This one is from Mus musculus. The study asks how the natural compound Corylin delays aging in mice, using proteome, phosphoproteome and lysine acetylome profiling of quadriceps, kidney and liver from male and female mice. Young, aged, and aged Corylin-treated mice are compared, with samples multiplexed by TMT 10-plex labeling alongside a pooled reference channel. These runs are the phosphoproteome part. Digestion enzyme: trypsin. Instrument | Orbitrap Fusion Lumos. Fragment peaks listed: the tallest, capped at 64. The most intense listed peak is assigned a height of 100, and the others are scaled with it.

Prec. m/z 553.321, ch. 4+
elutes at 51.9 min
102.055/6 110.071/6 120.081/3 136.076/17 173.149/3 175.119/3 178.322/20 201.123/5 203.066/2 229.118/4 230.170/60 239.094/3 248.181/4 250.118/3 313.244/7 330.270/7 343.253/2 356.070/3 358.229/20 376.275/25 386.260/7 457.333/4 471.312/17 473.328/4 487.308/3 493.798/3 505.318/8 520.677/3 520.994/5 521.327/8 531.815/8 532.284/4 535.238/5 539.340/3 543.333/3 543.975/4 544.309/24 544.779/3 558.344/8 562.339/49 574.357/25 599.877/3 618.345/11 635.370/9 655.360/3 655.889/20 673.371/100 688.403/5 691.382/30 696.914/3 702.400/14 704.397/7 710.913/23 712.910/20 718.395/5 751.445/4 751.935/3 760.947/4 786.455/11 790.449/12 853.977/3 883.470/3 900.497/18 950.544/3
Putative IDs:
- (+229.16)-QLSDLNYK(+229.16)VEGEK(+229.16) (confidence 99%)
Modified residues: a TMT 6/10/11-plex tag on the N-terminus, a TMT 6/10/11-plex tag on K8 and a TMT 6/10/11-plex tag on K13; Elemental formula: C90[13C]12H167N20[15N]3O30; Explained intensity: 75%; Bond coverage: 12 of 12; Precursor neutral mass: 2209.255 Da; Residues the ladder does not order: none
Assigned peaks: 376.275 [y1], 505.318 [y2], 562.339 [y3], 691.382 [y4], 790.449 [y5], 574.357 [y6++], 655.889 [y7++], 712.910 [y8++], 358.229 [b1], 471.312 [b2], 558.344 [b3], 673.371 [b4], 786.455 [b5], 900.497 [b6], 710.913 [b8++], 487.308 [y2-H2O], 704.397 [y8-NH3++], 655.360 [b4-H2O], 883.470 [b6-NH3], 702.400 [b8-NH3++], 751.445 [b9-H2O++], 751.935 [b9-NH3++], 201.123 [LS internal], 203.066 [SD internal], 229.118 [DL internal], 457.333 [K(+229.16)V internal], 521.327 [YK(+229.16) internal], 635.370 [NYK(+229.16) internal], 102.055 [immonium E], 136.076 [immonium Y], 230.170 [intact tag]